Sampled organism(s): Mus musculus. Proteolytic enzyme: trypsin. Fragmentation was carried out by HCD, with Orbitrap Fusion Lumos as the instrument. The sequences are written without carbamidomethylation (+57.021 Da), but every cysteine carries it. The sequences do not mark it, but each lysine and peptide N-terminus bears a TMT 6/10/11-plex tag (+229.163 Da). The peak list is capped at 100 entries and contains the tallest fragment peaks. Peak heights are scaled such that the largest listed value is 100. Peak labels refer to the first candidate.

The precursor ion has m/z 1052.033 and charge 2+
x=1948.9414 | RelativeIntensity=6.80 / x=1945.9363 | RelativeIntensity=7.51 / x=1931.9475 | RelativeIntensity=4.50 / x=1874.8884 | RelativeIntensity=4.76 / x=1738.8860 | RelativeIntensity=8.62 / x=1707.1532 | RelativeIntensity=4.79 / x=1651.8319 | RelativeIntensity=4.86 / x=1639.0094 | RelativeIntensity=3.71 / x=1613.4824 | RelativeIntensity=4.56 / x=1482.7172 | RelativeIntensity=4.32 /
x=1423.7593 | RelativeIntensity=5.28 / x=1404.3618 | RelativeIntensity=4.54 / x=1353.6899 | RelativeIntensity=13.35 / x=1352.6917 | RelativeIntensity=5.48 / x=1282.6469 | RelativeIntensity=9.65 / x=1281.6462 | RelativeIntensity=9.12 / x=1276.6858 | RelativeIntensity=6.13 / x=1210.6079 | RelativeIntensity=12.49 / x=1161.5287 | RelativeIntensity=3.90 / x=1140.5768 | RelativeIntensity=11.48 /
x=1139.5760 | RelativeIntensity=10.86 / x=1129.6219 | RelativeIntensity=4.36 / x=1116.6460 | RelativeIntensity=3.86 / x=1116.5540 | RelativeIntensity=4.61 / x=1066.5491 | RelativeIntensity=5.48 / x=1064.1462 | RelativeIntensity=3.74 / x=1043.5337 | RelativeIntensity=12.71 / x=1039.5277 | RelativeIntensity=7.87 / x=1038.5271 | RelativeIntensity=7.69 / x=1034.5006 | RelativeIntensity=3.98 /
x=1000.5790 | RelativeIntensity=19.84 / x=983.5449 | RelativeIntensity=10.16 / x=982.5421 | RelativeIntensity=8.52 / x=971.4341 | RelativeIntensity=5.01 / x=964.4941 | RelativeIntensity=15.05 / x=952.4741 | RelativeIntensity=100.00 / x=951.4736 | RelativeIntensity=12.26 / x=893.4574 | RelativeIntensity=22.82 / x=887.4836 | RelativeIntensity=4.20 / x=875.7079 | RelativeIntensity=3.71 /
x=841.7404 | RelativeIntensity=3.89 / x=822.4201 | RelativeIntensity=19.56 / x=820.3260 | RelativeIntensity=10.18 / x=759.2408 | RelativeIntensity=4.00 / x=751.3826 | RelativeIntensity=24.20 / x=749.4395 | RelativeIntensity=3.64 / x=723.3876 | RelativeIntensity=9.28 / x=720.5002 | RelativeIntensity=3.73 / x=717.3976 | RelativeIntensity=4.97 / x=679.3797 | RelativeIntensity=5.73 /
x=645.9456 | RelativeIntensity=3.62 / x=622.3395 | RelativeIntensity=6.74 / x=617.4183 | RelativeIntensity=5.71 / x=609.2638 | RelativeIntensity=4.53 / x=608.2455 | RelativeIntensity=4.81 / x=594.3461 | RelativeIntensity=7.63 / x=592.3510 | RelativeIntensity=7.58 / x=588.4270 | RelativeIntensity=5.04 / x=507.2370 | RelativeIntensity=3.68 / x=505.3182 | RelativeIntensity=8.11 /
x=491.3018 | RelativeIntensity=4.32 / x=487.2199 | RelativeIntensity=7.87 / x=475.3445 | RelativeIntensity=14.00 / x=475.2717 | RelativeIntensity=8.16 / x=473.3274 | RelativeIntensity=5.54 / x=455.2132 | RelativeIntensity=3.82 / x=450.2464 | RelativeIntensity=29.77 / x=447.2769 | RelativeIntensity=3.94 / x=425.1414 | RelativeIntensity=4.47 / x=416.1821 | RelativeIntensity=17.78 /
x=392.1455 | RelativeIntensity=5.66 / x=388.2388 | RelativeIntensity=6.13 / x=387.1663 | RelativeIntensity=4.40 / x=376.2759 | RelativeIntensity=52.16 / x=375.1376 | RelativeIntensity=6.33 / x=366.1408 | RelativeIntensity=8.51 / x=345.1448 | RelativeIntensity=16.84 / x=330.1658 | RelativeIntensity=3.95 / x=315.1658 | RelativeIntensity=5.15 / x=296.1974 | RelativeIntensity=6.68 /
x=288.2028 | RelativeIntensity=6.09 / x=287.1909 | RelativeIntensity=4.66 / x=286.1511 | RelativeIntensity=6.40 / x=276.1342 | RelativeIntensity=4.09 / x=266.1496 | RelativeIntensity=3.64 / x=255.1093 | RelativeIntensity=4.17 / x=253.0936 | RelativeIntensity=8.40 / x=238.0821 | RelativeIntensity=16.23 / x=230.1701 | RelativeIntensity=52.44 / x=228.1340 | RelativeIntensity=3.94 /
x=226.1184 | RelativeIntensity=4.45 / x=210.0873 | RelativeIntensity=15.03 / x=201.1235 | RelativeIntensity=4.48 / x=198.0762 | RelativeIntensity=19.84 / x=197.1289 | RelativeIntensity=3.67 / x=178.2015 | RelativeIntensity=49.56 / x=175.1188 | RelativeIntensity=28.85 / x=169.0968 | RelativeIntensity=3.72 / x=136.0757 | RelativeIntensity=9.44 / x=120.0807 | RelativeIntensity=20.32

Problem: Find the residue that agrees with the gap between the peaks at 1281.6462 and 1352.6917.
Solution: The spacing of 71.0455 matches alanine (A), whose residue mass is 71.0371.

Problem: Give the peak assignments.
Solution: 376.2759 y1 +K | 505.3182 y2 +E | 592.3510 y3 +S | 679.3797 y4 +S | 1038.5271 y9 | 1139.5760 y10 +T | 1210.6079 y11 +A | 1281.6462 y12 +A | 1352.6917 y13 +A | 287.1909 b1 +G | 388.2388 b2 +T | 475.2717 b3 +S | 622.3395 b4 +F | 751.3826 b5 +E | 822.4201 b6 +A | 893.4574 b7 +A | 964.4941 b8 +A | 447.2769 a3 | 594.3461 a4 | 723.3876 a5 | 315.1658 AAAT internal | 120.0807 Imm-F | 230.1701 whole tag | 1039.5277 y9 13C | 1140.5768 y10 13C | 1282.6469 y12 13C

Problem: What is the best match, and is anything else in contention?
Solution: GTSFEAAATSGGSASSEK
Reliability: 99%

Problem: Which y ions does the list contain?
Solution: y1, y2, y3, y4, y9, y10, y11, y12 and y13.